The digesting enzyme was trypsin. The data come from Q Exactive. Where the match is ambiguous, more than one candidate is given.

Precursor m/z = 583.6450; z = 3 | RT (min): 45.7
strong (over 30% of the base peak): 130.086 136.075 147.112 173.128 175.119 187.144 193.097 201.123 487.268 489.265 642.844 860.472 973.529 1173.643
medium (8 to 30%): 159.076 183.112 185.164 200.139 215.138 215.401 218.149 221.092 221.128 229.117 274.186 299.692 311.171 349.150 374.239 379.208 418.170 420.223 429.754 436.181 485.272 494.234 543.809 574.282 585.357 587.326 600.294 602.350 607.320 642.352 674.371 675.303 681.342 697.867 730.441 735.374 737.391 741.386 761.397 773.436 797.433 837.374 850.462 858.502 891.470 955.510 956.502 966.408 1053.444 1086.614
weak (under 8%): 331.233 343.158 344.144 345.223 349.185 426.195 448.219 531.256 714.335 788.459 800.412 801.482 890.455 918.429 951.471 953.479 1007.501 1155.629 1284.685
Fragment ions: 147.11 = y1 +K; 374.24 = y3 +NI; 489.27 = y4 +N[+0.9840]; 602.35 = y5 +I; 730.44 = y6 +K; 801.48 = y7 +A; 858.50 = y8 +G; 429.75 = y8++; 973.53 = y9 +D; 487.27 = y9++; 1086.61 = y10 +I; 543.81 = y10++; 1173.64 = y11 +S; 587.33 = y11++; 761.40 = y14++ +GYQ; 448.22 = b5; 130.09 = y1-NH3; 955.51 = y9-H2O; 956.50 = y9-NH3; 1155.63 = y11-H2O; 1284.69 = y12-NH3; 642.35 = y12-H2O++; 642.84 = y12-NH3++; 200.14 = a3; 420.22 = a5; 173.13 = int(SI-CO); 183.11 = int(SI-H2O); 193.10 = int(GY-CO); 201.12 = int(SI); 221.09 = int(GY); 229.12 = int(ID); 343.16 = int(IN[+0.9840]N); 349.15 = int(GYQ); 436.18 = int(GYQS); 136.08 = immonium Y
Proposed peptide: AGVGYQSIDGAKIN[+0.9840]NIK (0.95)
Mods: deamidation on N14; Theoretical neutral mass: 1747.9105 Da; Matched intensity: 58%